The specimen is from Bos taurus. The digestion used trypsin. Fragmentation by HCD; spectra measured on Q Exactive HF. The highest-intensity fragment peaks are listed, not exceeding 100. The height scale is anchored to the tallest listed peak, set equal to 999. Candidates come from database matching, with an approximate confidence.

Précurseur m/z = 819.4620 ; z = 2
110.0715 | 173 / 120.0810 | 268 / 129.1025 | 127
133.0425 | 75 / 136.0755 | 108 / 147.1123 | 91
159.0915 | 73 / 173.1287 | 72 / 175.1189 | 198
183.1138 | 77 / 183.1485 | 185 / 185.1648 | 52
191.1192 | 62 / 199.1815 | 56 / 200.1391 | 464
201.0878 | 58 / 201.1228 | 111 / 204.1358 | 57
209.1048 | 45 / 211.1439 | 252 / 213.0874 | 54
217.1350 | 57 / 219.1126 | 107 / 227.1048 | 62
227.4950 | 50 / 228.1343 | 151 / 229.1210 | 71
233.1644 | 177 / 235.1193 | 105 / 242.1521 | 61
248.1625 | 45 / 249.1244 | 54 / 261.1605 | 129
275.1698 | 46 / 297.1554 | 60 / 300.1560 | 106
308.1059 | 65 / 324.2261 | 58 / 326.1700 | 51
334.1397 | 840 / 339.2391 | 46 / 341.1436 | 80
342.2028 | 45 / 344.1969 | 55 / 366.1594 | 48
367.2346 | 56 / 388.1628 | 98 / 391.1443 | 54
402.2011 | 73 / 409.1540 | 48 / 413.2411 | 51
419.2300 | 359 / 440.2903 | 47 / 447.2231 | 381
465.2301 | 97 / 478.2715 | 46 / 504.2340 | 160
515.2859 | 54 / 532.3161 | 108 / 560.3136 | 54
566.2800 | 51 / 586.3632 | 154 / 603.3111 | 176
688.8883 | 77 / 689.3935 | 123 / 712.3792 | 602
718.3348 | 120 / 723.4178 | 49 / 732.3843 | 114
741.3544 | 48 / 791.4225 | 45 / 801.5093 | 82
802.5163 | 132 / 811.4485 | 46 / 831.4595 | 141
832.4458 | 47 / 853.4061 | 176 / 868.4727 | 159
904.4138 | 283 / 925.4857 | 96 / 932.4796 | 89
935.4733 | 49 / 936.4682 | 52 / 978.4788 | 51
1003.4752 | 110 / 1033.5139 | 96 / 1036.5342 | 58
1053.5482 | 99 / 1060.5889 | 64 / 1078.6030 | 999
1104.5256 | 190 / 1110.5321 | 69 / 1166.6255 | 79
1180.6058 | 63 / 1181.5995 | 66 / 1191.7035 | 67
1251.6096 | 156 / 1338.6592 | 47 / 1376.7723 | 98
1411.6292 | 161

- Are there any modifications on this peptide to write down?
  No, nothing to report.

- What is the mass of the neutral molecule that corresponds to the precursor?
  M = (m/z − 1.00728) × 2 = 1636.909 Da.

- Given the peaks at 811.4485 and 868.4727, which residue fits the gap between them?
  Gap 57.0242: glycine (G), residue mass 57.0215.

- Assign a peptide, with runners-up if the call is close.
  * FADLIPIGVPHMVTK, probability 99%

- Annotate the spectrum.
  H immonium 110.0715 | F immonium 120.0810 | y1-H2O 129.1025 | y1 147.1123 | a2 191.1192 | b2 219.1126 | y2 248.1625 | int. ADL 300.1560 | int. LIP 324.2261 | b3 334.1397 | int. DLI 342.2028 | int. PHM 366.1594 | int. PIGV 367.2346 | int. ADLI 413.2411 | a4 419.2300 | b4 447.2231 | int. VPHM 465.2301 | y4 478.2715 | a5 532.3161 | b5 560.3136 | y6 712.3792 | y7 811.4485 | y8 868.4727 | y10-H2O 1060.5889 | y10 1078.6030 | y11 1191.7035
Probable co-eluting peptide: LFPLIQAMHPTLAGK/2 at m/z 818.96, with y2 204.1358 | b2 261.1605 | y3 275.1698 | y7 723.4178 | y9 925.4857 | y10 1053.5482 | y13 1376.7723